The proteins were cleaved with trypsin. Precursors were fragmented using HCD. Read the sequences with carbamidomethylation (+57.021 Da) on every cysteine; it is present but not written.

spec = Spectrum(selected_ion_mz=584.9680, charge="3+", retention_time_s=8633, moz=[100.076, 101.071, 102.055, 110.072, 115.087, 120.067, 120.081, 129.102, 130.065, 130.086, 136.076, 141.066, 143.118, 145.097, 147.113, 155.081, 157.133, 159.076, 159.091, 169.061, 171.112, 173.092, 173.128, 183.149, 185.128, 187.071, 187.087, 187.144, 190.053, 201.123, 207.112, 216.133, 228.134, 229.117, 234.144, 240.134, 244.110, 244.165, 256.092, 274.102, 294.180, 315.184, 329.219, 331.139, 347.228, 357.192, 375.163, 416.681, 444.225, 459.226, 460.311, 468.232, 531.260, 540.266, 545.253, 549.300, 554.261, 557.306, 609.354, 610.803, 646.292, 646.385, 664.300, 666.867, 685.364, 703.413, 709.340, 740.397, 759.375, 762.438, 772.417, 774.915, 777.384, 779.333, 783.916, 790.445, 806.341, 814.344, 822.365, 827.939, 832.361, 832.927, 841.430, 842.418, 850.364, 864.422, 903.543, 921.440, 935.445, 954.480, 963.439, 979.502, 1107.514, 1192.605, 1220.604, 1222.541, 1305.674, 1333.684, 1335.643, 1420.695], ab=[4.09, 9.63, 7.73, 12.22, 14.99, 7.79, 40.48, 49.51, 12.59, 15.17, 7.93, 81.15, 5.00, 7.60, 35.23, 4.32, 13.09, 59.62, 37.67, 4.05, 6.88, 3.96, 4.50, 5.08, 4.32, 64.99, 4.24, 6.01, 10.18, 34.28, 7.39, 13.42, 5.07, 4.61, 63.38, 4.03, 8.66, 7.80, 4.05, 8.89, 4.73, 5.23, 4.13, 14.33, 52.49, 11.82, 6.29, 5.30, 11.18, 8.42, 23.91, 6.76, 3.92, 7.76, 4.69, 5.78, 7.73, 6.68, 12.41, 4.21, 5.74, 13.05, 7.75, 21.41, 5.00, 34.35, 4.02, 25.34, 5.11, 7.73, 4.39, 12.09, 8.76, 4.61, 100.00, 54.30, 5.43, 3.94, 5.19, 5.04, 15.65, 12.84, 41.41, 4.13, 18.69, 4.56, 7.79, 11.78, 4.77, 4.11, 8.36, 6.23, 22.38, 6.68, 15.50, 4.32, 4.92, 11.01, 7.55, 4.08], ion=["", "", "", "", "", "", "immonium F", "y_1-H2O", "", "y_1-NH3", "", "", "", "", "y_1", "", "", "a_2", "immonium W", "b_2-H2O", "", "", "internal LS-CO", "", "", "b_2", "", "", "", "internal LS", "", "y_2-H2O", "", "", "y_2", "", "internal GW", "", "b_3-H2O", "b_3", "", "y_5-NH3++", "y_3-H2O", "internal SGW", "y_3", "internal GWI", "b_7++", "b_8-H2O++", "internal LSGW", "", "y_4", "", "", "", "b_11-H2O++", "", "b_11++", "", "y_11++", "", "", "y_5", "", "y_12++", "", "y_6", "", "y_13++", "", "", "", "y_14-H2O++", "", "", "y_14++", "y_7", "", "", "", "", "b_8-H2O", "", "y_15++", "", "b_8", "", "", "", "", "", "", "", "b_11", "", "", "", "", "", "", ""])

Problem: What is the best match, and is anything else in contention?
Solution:
1. ADSFDRGTLSGWILSK (very strong, 99%)